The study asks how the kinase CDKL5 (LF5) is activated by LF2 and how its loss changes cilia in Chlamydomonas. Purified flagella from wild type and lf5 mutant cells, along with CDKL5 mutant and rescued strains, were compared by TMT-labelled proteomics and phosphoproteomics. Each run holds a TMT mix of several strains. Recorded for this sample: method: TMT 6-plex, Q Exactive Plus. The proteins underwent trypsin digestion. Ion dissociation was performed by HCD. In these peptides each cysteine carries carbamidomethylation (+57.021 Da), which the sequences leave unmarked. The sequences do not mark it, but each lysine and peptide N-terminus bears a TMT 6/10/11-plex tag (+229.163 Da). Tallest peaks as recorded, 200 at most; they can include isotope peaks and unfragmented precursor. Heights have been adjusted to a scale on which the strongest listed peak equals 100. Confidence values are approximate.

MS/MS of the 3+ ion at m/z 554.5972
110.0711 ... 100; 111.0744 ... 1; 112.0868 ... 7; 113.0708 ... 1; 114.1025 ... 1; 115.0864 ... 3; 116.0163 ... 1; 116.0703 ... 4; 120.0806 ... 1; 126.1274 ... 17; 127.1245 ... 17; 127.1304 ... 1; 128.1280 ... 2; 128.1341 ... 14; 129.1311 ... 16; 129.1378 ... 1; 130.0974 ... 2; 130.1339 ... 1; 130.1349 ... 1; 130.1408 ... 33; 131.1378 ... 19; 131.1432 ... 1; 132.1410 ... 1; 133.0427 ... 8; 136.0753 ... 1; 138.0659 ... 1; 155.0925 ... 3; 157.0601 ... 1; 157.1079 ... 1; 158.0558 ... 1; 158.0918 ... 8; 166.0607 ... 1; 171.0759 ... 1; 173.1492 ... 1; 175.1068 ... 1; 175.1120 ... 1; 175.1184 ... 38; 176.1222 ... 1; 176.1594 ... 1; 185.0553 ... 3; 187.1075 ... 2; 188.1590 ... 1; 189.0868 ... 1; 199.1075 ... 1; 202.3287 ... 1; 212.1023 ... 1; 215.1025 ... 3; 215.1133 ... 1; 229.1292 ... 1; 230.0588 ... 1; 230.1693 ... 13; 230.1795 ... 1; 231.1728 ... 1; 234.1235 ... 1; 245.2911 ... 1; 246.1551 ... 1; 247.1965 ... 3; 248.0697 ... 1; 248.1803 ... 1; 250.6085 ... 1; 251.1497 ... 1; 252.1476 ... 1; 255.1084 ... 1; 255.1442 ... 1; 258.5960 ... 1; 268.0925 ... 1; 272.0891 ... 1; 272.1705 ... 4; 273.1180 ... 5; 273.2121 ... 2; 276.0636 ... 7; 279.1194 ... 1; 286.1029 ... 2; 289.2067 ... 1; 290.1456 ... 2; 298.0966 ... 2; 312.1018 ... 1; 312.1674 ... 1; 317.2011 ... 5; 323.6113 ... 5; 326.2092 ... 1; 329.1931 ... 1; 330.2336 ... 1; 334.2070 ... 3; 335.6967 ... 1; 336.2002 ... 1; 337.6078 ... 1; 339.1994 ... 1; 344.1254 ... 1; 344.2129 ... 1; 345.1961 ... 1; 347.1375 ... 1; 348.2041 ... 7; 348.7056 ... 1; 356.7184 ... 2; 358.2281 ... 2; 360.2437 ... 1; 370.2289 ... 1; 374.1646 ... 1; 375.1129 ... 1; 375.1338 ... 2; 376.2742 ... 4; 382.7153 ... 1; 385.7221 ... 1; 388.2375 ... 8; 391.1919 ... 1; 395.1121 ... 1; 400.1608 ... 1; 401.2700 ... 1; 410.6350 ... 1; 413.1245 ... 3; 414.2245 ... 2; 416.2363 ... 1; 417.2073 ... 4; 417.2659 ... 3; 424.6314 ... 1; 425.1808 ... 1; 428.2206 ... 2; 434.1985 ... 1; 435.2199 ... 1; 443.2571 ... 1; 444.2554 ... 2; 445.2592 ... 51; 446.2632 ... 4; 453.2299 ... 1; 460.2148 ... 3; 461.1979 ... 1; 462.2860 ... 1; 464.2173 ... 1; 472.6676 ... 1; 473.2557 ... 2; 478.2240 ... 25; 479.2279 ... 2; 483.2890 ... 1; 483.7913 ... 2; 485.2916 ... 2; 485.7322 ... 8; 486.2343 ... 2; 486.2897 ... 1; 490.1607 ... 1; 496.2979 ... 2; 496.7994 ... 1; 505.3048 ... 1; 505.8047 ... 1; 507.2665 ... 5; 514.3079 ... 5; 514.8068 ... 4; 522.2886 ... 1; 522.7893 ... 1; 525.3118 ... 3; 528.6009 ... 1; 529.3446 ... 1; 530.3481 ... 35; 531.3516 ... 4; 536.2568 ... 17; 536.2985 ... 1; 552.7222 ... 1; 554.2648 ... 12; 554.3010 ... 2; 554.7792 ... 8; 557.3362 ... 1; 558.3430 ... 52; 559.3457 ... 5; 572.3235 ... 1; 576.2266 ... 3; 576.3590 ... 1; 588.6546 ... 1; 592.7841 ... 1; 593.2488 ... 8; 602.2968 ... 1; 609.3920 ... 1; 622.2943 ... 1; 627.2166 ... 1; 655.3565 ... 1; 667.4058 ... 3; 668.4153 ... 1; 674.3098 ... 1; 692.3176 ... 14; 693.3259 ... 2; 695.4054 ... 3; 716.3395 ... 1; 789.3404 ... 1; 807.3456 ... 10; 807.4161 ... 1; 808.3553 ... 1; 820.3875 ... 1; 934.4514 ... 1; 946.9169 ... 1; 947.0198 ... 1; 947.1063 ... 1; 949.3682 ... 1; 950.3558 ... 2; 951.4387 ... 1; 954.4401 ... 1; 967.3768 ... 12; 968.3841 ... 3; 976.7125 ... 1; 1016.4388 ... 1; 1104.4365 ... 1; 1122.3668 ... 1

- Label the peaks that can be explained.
  175.12 (y1 +R) | 290.15 (y2 +D) | 391.19 (y3 +T) | 478.22 (y4 +S) | 593.25 (y5 +D) | 692.32 (y6 +V) | 807.35 (y7 +D) | 967.38 (y8 +C) | 1104.44 (y9 +H) | 552.72 (y9++) | 317.20 (b1 +S) | 388.24 (b2 +A) | 445.26 (b3 +G) | 558.34 (b4 +L) | 695.41 (b5 +H) | 348.20 (b5++) | 428.22 (b6++ +C) | 485.73 (b7++ +D) | 592.78 (b9++ +VD) | 157.11 (y1-H2O) | 158.09 (y1-NH3) | 273.12 (y2-NH3) | 374.16 (y3-NH3) | 460.21 (y4-H2O) | 461.20 (y4-NH3) | 576.23 (y5-NH3) | 674.31 (y6-H2O) | 789.34 (y7-H2O) | 949.37 (y8-H2O) | 950.36 (y8-NH3) | 370.23 (b2-H2O) | 339.20 (b5-H2O++) | 289.21 (a1) | 360.24 (a2) | 417.27 (a3) | 530.35 (a4) | 667.41 (a5) | 171.08 (internal ST-H2O) | 187.11 (internal DV-CO) | 189.09 (internal ST) | 215.10 (internal DV) | 248.07 (internal CD-CO) | 251.15 (internal LH) | 276.06 (internal CD) | 298.10 (internal HC) | 375.13 (internal CDV) | 413.12 (internal HCD) | 490.16 (internal CDVD) | 110.07 (Imm-H) | 112.09 (Imm-R-NH3) | 133.04 (Imm-C(cam)) | 230.17 (tag ion) | 126.13 (tag reporter) | 127.12 (tag reporter) | 127.13 (tag reporter) | 128.13 (tag reporter) | 128.13 (tag reporter) | 129.13 (tag reporter) | 129.14 (tag reporter) | 130.13 (tag reporter) | 130.13 (tag reporter) | 130.14 (tag reporter) | 131.14 (tag reporter) | 131.14 (tag reporter) | 111.07 (Imm-H isotope) | 132.14 (tag reporter isotope) | 176.12 (y1 isotope) | 231.17 (tag ion isotope) | 348.71 (b5++ isotope) | 446.26 (b3 isotope) | 479.23 (y4 isotope) | 486.23 (b7++ isotope) | 531.35 (a4 isotope) | 559.35 (b4 isotope) | 668.42 (a5 isotope) | 693.33 (y6 isotope) | 808.36 (y7 isotope) | 968.38 (y8 isotope)

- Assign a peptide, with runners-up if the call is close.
  SAGLHCDVDSTDR
Estimated probability: 99%
Other possibilities: -

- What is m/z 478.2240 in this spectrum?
  Identity of m/z 478.2240: y4 - the last 4 residues (STDR), charge 1+.